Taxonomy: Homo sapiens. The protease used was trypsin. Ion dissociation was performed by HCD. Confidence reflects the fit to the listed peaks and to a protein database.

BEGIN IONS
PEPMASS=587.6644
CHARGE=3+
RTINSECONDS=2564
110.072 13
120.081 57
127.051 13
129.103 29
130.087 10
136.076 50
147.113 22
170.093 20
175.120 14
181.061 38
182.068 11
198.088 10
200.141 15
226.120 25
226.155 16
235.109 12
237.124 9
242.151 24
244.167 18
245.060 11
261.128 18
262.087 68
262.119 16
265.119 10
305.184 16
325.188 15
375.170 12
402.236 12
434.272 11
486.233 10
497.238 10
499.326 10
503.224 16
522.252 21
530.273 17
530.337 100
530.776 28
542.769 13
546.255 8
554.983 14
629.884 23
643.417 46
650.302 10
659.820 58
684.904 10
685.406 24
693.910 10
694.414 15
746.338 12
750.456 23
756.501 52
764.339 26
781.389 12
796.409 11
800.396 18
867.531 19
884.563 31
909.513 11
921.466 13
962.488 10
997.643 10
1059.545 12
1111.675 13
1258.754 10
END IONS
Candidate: NM(+15.99)LQFNLQILPKSAK
Conf.: high, 99%
Modifications: oxidation on M2; Calculated mass: 1759.9655 Da; Matched intensity: 60%; Backbone bonds with an ion: 11 of 14; From protein: Eukaryotic translation initiation factor 3 subunit D (EIF3D, O15371); Position in protein: 113-127; Organism: Homo sapiens; Measured neutral mass: 1759.971 Da; Stretches of unproven order: N1-M2, P11-K12, S13-A14
Fragment matches: 120.081 imm(F), 129.103 y(1)-H2O, 130.087 y(1)-NH3, 147.113 y(1), 198.088 b(2)-CH4SO, 200.141 y(2)-H2O, 226.155 int PK, 242.151 int LQ, 245.060 b(2)-NH3, 261.128 int M(+15.99)L, 262.087 b(2), 262.119 int FN, 305.184 y(3), 375.170 b(3), 434.272 y(8)-NH3²⁺, 499.326 y(9)²⁺, 503.224 b(4), 530.337 y(5), 629.884 y(11)²⁺, 643.417 y(6), 650.302 b(5), 684.904 y(12)-H2O²⁺, 685.406 y(12)-NH3²⁺, 693.910 y(12)²⁺, 694.414 y(12)²⁺ M+1, 746.338 b(6)-H2O, 750.456 y(13)²⁺, 756.501 y(7), 764.339 b(6), 867.531 y(8)-NH3, 884.563 y(8), 997.643 y(9), 1111.675 y(10), 1258.754 y(11)